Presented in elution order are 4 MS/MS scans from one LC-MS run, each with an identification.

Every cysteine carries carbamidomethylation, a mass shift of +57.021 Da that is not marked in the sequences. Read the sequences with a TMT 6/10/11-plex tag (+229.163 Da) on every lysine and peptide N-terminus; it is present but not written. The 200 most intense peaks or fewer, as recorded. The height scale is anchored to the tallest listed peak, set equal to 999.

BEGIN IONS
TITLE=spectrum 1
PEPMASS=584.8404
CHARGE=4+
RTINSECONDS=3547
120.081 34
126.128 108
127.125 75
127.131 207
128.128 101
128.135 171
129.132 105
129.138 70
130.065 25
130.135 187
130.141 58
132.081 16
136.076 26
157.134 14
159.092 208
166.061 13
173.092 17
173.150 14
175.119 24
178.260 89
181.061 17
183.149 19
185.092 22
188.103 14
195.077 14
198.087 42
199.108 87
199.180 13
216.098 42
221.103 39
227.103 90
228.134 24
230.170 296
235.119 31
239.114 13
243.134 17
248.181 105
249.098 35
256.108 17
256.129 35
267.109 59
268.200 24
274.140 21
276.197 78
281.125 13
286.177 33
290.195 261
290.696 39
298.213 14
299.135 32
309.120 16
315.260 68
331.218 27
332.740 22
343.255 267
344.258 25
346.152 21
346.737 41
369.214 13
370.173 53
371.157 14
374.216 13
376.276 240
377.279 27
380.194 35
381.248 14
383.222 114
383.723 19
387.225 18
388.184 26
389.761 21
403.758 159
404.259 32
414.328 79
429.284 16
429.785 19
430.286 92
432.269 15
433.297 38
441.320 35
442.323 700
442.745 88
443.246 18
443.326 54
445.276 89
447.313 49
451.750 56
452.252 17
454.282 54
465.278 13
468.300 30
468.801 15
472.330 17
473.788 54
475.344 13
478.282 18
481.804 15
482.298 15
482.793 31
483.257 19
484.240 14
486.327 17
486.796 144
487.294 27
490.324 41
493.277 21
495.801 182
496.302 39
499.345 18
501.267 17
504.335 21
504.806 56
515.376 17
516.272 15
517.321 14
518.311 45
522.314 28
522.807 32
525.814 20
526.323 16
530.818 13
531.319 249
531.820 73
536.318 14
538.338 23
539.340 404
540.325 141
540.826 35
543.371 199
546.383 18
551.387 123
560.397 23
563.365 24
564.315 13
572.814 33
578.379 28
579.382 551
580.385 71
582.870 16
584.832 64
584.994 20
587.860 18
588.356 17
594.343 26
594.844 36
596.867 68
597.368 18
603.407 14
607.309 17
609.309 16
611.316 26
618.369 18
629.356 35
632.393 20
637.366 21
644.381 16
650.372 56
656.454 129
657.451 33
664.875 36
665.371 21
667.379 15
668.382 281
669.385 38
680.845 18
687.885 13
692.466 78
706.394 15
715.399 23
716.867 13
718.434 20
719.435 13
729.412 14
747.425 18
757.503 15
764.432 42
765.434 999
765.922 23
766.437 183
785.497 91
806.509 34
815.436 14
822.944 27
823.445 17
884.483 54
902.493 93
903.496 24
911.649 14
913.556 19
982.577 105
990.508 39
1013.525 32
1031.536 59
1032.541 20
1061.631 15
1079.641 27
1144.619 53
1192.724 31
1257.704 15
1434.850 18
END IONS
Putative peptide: LVHINTTALLEHPEYK (99%)
Mods: only the fixed ones | Precursor mass error: +0.8 ppm | Order not shown by the fragments: none
Peak assignments:
reporter ion: 126.128
reporter ion: 127.125
reporter ion: 127.131
reporter ion: 128.128
reporter ion: 128.135
reporter ion: 129.132
reporter ion: 129.138
reporter ion: 130.135
reporter ion: 130.141
imm. Y: 136.076
internal-TA: 173.092
internal-NT-CO: 188.103
internal-NT-H2O: 198.087
internal-PE-CO: 199.108
internal-NT: 216.098
internal-PE: 227.103
internal-IN: 228.134
cleaved tag: 230.170
internal-HP: 235.119
internal-EH-CO: 239.114
internal-LE: 243.134
internal-EH-H2O: 249.098
internal-TTA-H2O: 256.129
internal-EH: 267.109
internal-TTA: 274.140
internal-TAL: 286.177
b3++: 290.195
b3++ isotope: 290.696
internal-ALL: 298.213
a1: 315.260
b1: 343.255
b1 isotope: 344.258
b4++: 346.737
y4-H2O++: 374.216
y1: 376.276
y1 isotope: 377.279
internal-LEH: 380.194
y4++: 383.222
y4++ isotope: 383.723
internal-TTAL: 387.225
internal-NTTA: 388.184
b5++: 403.758
b5++ isotope: 404.259
a2: 414.328
b2: 442.323
y5-H2O++: 442.745
y5-H2O++ isotope: 443.246
b2 isotope: 443.326
b6-H2O++: 445.276
y5++: 451.750
y5++ isotope: 452.252
b6++: 454.282
internal-LLEH: 493.277
b7-H2O++: 495.801
b7-H2O++ isotope: 496.302
b7++: 504.806
y6++: 516.272
y2-NH3: 522.314
b8-H2O++: 531.319
b8-H2O++ isotope: 531.820
y2: 539.340
b8++: 540.325
b8++ isotope: 540.826
a3: 551.387
y7++: 572.814
b3: 579.382
b3 isotope: 580.385
b9-H2O++: 587.860
b9++: 596.867
b9++ isotope: 597.368
y8++: 629.356
y3-H2O: 650.372
y9++: 664.875
y9++ isotope: 665.371
y3: 668.382
y3 isotope: 669.385
b4: 692.466
y10-H2O++: 706.394
y10++: 715.399
y4-H2O: 747.425
y4: 765.434
y11++: 765.922
y4 isotope: 766.437
b5: 806.509
y12++: 822.944
y12++ isotope: 823.445
y5-H2O: 884.483
y5: 902.493
y5 isotope: 903.496
y6-H2O: 1013.525
y6: 1031.536
y6 isotope: 1032.541
b8-H2O: 1061.631
b8: 1079.641
y7: 1144.619
b9: 1192.724
y8: 1257.704
b11: 1434.850

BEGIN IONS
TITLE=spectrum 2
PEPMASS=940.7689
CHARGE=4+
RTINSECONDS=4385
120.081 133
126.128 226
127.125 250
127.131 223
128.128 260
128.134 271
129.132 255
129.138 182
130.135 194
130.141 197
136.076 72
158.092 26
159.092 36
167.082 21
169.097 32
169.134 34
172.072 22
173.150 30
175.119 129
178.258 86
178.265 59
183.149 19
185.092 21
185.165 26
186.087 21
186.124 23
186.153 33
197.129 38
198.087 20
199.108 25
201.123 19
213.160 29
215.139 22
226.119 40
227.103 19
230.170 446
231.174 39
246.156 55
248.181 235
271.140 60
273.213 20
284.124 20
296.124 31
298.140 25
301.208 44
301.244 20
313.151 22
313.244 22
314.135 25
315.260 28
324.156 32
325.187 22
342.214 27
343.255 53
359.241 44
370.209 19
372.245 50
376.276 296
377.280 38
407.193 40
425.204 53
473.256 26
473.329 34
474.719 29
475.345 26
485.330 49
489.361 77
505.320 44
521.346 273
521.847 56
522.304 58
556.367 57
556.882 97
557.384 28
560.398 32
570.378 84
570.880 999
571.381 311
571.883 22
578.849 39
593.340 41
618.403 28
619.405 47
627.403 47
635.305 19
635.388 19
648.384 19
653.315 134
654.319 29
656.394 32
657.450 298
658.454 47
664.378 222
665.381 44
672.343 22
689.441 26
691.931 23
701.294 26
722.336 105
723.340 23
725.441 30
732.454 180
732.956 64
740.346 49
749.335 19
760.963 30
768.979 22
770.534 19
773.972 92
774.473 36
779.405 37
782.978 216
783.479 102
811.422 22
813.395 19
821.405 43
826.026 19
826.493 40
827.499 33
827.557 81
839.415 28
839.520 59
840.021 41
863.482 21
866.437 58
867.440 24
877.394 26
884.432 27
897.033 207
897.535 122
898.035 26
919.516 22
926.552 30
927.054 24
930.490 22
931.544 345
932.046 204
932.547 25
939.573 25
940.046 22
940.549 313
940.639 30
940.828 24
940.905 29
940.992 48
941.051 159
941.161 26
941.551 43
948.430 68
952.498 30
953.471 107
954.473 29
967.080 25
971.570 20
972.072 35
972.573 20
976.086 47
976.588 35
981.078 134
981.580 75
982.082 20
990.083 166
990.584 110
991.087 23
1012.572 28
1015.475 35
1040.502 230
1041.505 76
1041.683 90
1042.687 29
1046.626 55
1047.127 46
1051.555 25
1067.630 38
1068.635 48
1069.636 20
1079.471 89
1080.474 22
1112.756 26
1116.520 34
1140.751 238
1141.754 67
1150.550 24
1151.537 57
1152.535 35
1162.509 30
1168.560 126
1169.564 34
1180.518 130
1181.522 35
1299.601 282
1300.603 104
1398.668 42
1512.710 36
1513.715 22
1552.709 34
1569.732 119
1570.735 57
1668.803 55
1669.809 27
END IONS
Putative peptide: AALAAGKVPPETIDSVIVGNVMQSSSDAAYLAR (99%)
Mods: only the fixed ones | Precursor mass error: +4.8 ppm | Order not shown by the fragments: G6-K7, P10-E11, S15-V16
Peak assignments:
reporter ion: 126.128
reporter ion: 127.125
reporter ion: 127.131
reporter ion: 128.128
reporter ion: 128.134
reporter ion: 129.132
reporter ion: 129.138
reporter ion: 130.135
reporter ion: 130.141
imm. Y: 136.076
y1-NH3: 158.092
internal-VP-CO: 169.134
internal-GN: 172.072
y1: 175.119
internal-VI-CO: 185.165
internal-VP: 197.129
internal-PE-CO: 199.108
internal-VI: 213.160
internal-TI: 215.139
internal-PE: 227.103
cleaved tag: 230.170
cleaved tag isotope: 231.174
y2: 246.156
internal-VGN: 271.140
a1: 273.213
b1: 301.208
internal-PPE: 324.156
y3-NH3: 342.214
y3: 359.241
internal-VGNV: 370.209
b2: 372.245
internal-PPET: 425.204
b3: 485.330
b7++: 521.346
b7++ isotope: 521.847
y4: 522.304
b4: 556.367
b8++: 570.880
b8++ isotope: 571.381
b8++ 2nd isotope: 571.883
y5: 593.340
b9++: 619.405
b5: 627.403
internal-PPETID: 653.315
internal-PPETID isotope: 654.319
y6: 664.378
y6 isotope: 665.381
b11++: 732.454
b11++ isotope: 732.956
b12-H2O++: 773.972
b12-H2O++ isotope: 774.473
y7: 779.405
b12++: 782.978
b12++ isotope: 783.479
b13++: 839.520
b13++ isotope: 840.021
y8: 866.437
y8 isotope: 867.440
b14++: 897.033
b14++ isotope: 897.535
b14++ 2nd isotope: 898.035
b15-H2O++: 931.544
b15-H2O++ isotope: 932.046
b15-H2O++ 2nd isotope: 932.547
y9: 953.471
y9 isotope: 954.473
b16-H2O++: 981.078
b16-H2O++ isotope: 981.580
b16-H2O++ 2nd isotope: 982.082
b16++: 990.083
b16++ isotope: 990.584
b16++ 2nd isotope: 991.087
y10: 1040.502
y10 isotope: 1041.505
b7: 1041.683
b7 isotope: 1042.687
b17++: 1046.626
b17++ isotope: 1047.127
a8: 1112.756
b8: 1140.751
b8 isotope: 1141.754
y11-H2O: 1150.550
y11-NH3: 1151.537
y11-NH3 isotope: 1152.535
y11: 1168.560
y11 isotope: 1169.564
y12: 1299.601
y12 isotope: 1300.603
y13: 1398.668
y14: 1512.710
y14 isotope: 1513.715
y15-NH3: 1552.709
y15: 1569.732
y15 isotope: 1570.735
y16: 1668.803
y16 isotope: 1669.809

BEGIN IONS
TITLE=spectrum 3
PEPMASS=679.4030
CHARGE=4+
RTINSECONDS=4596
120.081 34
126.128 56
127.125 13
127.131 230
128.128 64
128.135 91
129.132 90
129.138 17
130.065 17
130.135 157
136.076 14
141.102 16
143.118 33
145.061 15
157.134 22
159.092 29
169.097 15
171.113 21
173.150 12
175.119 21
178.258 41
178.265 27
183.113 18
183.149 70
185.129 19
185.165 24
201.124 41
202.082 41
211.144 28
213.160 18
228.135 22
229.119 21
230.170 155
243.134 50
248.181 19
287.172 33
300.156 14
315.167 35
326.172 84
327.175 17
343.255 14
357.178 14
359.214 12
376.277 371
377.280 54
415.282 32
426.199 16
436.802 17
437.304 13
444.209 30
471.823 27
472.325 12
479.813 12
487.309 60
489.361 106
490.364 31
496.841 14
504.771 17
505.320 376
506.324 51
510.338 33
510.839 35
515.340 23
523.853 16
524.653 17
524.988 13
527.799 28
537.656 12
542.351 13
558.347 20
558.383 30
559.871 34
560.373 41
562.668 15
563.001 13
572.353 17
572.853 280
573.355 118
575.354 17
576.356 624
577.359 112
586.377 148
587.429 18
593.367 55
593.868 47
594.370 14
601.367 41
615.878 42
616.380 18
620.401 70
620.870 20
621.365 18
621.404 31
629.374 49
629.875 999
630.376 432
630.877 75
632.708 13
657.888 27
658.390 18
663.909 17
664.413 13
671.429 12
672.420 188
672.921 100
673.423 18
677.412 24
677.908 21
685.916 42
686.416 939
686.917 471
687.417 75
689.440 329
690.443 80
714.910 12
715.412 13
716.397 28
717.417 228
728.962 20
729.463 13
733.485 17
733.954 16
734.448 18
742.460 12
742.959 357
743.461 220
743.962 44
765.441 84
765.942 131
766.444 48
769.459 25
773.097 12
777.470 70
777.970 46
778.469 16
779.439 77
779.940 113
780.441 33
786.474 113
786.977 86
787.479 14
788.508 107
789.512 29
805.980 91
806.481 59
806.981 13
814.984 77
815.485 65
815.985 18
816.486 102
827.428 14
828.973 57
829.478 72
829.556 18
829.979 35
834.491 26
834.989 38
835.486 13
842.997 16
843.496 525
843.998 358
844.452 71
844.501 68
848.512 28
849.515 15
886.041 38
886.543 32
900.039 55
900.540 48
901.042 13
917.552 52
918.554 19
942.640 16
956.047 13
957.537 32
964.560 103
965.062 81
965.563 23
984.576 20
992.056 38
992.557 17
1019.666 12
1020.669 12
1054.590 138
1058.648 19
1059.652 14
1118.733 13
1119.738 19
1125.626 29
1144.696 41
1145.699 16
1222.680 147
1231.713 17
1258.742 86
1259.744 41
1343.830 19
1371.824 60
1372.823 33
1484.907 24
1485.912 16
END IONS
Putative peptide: EQIKLDEGWVPLDIMIK (90%)
Mods: only the fixed ones | Precursor mass error: +4.9 ppm | Order not shown by the fragments: Q2-D6, G8-W9, P11-L12
Peak assignments:
reporter ion: 126.128
reporter ion: 127.125
reporter ion: 127.131
reporter ion: 128.128
reporter ion: 128.135
reporter ion: 129.132
reporter ion: 129.138
reporter ion: 130.135
imm. W: 159.092
cleaved tag: 230.170
b1: 359.214
y1: 376.277
y1 isotope: 377.280
y2: 489.361
y2 isotope: 490.364
b6++: 593.367
b6++ isotope: 593.868
b6++ 2nd isotope: 594.370
y3: 620.401
y3 isotope: 621.404
b7++: 657.888
b7++ isotope: 658.390
y4: 733.485
y11++: 765.441
y11++ isotope: 765.942
y11++ 2nd isotope: 766.444
b9++: 779.439
b9++ isotope: 779.940
b9++ 2nd isotope: 780.441
b10++: 828.973
b10++ isotope: 829.478
b10++ 2nd isotope: 829.979
y5: 848.512
y5 isotope: 849.515
y7: 1058.648
y7 isotope: 1059.652
Probable second peptide in the scan: KLELSDNIISGGLEVLAEK, 4+, precursor 679.66. Ions: y2 505.320, y3 576.356, y4 689.440, y5 788.508, b3 829.556, y6 917.552, b4 942.640, b6 1144.696, y10 1231.713, b7 1258.742, b8 1371.824, b9 1484.907

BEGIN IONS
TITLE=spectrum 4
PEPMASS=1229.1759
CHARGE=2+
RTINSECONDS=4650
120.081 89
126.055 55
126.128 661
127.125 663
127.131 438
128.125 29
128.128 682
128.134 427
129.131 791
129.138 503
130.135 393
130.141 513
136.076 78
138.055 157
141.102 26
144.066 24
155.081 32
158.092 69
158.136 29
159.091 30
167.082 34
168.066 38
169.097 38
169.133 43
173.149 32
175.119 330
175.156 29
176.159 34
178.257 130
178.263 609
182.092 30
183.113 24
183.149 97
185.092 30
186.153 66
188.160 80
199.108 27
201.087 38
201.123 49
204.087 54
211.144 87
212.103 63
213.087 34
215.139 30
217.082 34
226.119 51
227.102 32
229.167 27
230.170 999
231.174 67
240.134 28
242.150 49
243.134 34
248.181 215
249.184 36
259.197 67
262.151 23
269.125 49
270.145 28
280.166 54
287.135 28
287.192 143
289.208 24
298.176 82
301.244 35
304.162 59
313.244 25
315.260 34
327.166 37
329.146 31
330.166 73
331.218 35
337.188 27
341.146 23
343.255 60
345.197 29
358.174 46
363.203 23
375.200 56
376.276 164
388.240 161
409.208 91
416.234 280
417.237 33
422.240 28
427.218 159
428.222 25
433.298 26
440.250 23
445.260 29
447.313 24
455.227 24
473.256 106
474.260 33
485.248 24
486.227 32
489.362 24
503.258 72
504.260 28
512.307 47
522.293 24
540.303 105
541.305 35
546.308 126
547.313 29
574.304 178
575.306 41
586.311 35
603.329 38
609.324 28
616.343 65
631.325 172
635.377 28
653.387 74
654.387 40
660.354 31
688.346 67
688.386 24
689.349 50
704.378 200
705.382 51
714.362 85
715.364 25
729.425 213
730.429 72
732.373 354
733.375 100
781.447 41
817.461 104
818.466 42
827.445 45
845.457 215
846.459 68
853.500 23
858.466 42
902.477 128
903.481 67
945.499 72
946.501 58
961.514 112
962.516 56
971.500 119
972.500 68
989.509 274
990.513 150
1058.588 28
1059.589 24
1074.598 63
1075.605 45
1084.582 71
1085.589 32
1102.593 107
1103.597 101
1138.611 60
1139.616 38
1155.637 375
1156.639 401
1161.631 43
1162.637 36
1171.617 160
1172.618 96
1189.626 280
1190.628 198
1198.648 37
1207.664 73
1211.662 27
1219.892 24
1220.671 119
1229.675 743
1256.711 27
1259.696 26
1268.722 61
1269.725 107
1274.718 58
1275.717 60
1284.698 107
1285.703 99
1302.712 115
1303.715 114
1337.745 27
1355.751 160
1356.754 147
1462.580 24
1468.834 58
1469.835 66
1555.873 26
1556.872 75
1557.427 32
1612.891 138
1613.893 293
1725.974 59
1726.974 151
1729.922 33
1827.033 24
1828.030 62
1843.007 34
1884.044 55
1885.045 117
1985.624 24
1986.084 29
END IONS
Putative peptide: GEGTGTLGSISLPLSELLQAER (99%)
Mods: only the fixed ones | Precursor mass error: +1.9 ppm | Order not shown by the fragments: none
Peak assignments:
reporter ion: 126.128
reporter ion: 127.125
reporter ion: 127.131
reporter ion: 128.125
reporter ion: 128.128
reporter ion: 128.134
reporter ion: 129.131
reporter ion: 129.138
reporter ion: 130.135
reporter ion: 130.141
y1-NH3: 158.092
y1: 175.119
internal-SI-H2O: 183.113
internal-LP-CO: 183.149
internal-AE: 201.087
internal-SI: 201.123
internal-LP: 211.144
internal-TL: 215.139
internal-SE: 217.082
cleaved tag: 230.170
cleaved tag isotope: 231.174
internal-LQ: 242.150
internal-EL: 243.134
a1: 259.197
internal-SLP-H2O: 280.166
y2-NH3: 287.135
b1: 287.192
internal-SLP: 298.176
y2: 304.162
internal-QAE: 329.146
internal-LSE: 330.166
y3-NH3: 358.174
y3: 375.200
a2: 388.240
b2: 416.234
b2 isotope: 417.237
internal-PLSE: 427.218
internal-PLSE isotope: 428.222
a3: 445.260
b3: 473.256
b3 isotope: 474.260
y4-H2O: 485.248
y4-NH3: 486.227
y4: 503.258
y4 isotope: 504.260
internal-PLSEL: 540.303
internal-PLSEL isotope: 541.305
a4: 546.308
a4 isotope: 547.313
b4: 574.304
b4 isotope: 575.306
a5: 603.329
y5: 616.343
b5: 631.325
internal-PLSELL: 653.387
internal-PLSELL isotope: 654.387
a6: 704.378
a6 isotope: 705.382
b6-H2O: 714.362
b6-H2O isotope: 715.364
y6: 729.425
y6 isotope: 730.429
b6: 732.373
b6 isotope: 733.375
a7: 817.461
a7 isotope: 818.466
b7-H2O: 827.445
b7: 845.457
b7 isotope: 846.459
y7: 858.466
b8: 902.477
b8 isotope: 903.481
y8: 945.499
y8 isotope: 946.501
a9: 961.514
a9 isotope: 962.516
b9-H2O: 971.500
b9-H2O isotope: 972.500
b9: 989.509
b9 isotope: 990.513
y9: 1058.588
y9 isotope: 1059.589
a10: 1074.598
a10 isotope: 1075.605
b10-H2O: 1084.582
b10-H2O isotope: 1085.589
b10: 1102.593
b10 isotope: 1103.597
y10-NH3: 1138.611
y10-NH3 isotope: 1139.616
y10: 1155.637
y10 isotope: 1156.639
a11: 1161.631
a11 isotope: 1162.637
b11-H2O: 1171.617
b11-H2O isotope: 1172.618
b11: 1189.626
b11 isotope: 1190.628
precursor-NH3++: 1220.671
y11: 1268.722
a12: 1274.718
a12 isotope: 1275.717
b12-H2O: 1284.698
b12-H2O isotope: 1285.703
b12: 1302.712
b12 isotope: 1303.715
y12-H2O: 1337.745
y12: 1355.751
y12 isotope: 1356.754
y13: 1468.834
y13 isotope: 1469.835
y14: 1555.873
y15: 1612.891
y16: 1725.974
y17: 1827.033
y18: 1884.044
y18 isotope: 1885.045

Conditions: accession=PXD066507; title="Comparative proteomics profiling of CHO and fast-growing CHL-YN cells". The sample material stems from Cricetulus griseus. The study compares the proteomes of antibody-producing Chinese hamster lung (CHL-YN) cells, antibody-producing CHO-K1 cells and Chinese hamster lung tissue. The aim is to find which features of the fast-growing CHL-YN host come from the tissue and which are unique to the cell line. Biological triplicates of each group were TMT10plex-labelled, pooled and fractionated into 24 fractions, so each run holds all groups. enzyme=trypsin. Acquisition details: instrument Orbitrap Fusion Lumos, fragmentation HCD.